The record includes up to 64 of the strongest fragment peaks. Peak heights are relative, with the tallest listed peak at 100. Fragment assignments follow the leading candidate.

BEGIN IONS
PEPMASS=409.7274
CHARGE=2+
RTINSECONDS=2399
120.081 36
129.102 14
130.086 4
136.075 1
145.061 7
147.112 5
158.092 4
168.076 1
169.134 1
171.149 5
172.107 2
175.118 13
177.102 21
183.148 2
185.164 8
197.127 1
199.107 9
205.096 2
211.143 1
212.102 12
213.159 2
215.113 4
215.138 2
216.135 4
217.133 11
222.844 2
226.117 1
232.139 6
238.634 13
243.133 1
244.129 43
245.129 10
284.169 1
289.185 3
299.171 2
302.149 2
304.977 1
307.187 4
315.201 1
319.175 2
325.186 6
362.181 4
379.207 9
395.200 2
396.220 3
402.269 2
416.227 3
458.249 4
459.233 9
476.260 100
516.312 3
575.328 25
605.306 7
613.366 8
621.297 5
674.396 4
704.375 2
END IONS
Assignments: 476.260 is y4, 244.129 is b3, 120.081 is Imm-F, 575.328 is y5, 177.102 is internal FG-CO, 175.118 is y1, 238.634 is y4++, 217.133 is internal PF-CO, 245.129 is internal PF, 459.233 is y4-NH3, 379.207 is y3, 145.061 is b2, 232.139 is y2, 325.186 is b4-H2O, 216.135 is a3, 458.249 is y4-H2O, 158.092 is y1-NH3, 362.181 is y3-NH3, 674.396 is y6, 215.113 is y2-NH3, 302.149 is internal PFG, 205.096 is internal FG, 226.117 is b3-H2O, 197.127 is internal VP, 169.134 is internal VP-CO
Likeliest peptide: SGVVPFGR
Probability: 99%
Calculated monoisotopic mass: 817.4446 Da; Explained intensity: 74%; From protein: EZH inhibitory protein (Ezhip, B1B0V2); Protein positions: 264-271; Precursor neutral mass: 817.440 Da

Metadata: The material is from Mus musculus. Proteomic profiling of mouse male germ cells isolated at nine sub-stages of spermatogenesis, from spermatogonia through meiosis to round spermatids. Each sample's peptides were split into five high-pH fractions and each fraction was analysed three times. Sample conditions: material: male germ cells; fraction: fraction 4. The peptides result from digestion with trypsin. The measurements used Q Exactive HF as the mass spectrometer and HCD for fragmentation.